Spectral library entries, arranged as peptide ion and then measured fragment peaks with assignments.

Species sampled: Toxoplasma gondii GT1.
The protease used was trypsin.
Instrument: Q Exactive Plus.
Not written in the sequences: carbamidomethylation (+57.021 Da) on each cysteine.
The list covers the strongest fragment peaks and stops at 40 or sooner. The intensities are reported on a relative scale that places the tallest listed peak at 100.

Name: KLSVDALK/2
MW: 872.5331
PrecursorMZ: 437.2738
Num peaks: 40
67.03 6
70.07 15
72.08 19 V immonium
84.04 5
84.08 100 K-NH3 immonium
86.10 62 L/I immonium
87.06 4
101.11 5 a1
102.05 5
110.07 15
120.08 6
129.10 80 y1-H2O
130.09 16 y1-NH3
136.08 9
143.12 4
147.11 32 y1
157.13 9
159.08 5
159.11 8
173.13 14
175.12 10
185.13 6
187.07 7
187.11 4
197.16 10
201.12 5
242.18 5 b2
260.20 8 y2
301.15 9
302.13 4 internal SVD
331.23 9 y3
373.17 9 internal SVDA
428.76 8 parent-NH3++
446.26 4 y4
450.23 6
575.29 4
601.29 4
614.35 5 b6
632.36 28 y6
745.44 16 y7
Assignment confidence: 0.99